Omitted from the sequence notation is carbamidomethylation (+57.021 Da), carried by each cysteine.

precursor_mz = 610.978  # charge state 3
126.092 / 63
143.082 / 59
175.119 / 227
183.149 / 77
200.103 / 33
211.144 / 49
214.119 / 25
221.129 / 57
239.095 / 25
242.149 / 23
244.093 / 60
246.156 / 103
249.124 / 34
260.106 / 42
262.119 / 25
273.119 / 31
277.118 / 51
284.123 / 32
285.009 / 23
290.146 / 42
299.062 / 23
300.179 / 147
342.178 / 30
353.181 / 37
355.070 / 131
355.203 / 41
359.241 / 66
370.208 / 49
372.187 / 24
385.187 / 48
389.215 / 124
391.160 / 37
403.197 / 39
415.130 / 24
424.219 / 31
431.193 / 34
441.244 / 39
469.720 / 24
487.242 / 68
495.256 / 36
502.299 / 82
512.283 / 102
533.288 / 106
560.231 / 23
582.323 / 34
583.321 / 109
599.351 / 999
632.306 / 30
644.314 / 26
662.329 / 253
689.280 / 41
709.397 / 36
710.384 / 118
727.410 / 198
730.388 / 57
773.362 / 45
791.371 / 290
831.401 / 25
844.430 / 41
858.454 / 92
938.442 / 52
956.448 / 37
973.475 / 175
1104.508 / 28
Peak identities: imm K(ac)-NH3 at 126.092 | b2 at 143.082 | y1 at 175.119 | PI-CO internal at 183.149 | AQ internal at 200.103 | PI internal at 211.144 | b3 at 214.119 | K[Acetyl]A internal at 242.149 | NE internal at 244.093 | MQ internal at 260.106 | FN internal at 262.119 | y2-NH3 at 273.119 | y2 at 290.146 | y5²⁺ at 300.179 | b4 at 342.178 | y6-H2O²⁺ at 355.203 | AQK[Acetyl] internal at 370.208 | y3-NH3 at 372.187 | y3 at 389.215 | FNE internal at 391.160 | AAQK[Acetyl] internal at 441.244 | b9²⁺ at 487.242 | b5-NH3 at 495.256 | y4 at 502.299 | b5 at 512.283 | y5-NH3 at 582.323 | b6 at 583.321 | y5 at 599.351 | y6-H2O at 709.397 | y6-NH3 at 710.384 | y6 at 727.410 | b7 at 730.388 | b8 at 844.430 | y7 at 858.454 | b9-NH3 at 956.448 | b9 at 973.475 | b10 at 1104.508
Peptide: AAAQK[Acetyl]AFNEMQPIVDR (90%)
Molecular formula: C79H127N23O25S; Monoisotopic mass: 1829.9094 Da; Bond coverage: 14 of 15; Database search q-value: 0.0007; Observed mass: 1829.912 Da; Order not shown by the fragments: none

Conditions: Enzymatic digestion was performed using trypsin. The peptide ions were fragmented by HCD.